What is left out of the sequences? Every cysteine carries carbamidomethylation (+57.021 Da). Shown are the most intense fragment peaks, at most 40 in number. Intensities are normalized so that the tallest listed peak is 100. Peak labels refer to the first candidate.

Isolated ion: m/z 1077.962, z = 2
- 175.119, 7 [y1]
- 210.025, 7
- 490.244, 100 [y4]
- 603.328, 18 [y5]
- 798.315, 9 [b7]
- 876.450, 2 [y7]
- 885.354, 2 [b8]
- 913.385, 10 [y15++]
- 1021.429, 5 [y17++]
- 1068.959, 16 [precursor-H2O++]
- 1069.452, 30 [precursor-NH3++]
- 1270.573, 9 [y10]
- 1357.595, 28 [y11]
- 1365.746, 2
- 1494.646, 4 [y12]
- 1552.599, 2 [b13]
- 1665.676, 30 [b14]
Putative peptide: ISEGCNHSCSFCIIPSMR - almost certain
PTMs: only the fixed ones
Formula: C87H139N27O29S4
Intensity explained: 97%
Bonds covered: 9 of 17
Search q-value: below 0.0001
Source protein: Ribosomal protein uS12 methylthiotransferase RimO (rimO, Q88NL0)
Protein positions: 147-164
Residues the ladder does not order: S2-E3, G4-N6, C9-F11, C12-I13, P15-M17

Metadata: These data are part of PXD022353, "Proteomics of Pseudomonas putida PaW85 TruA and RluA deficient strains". The sample was prepared from Pseudomonas putida KT2440. The sample: strain: PaW85 (KT2440 isogenic); material: whole cells; genotype: rluA deletion; medium: M9 glucose + casamino acids; time: mid-log phase. Proteins were cut into peptides with trypsin. Measured on LTQ Orbitrap XL.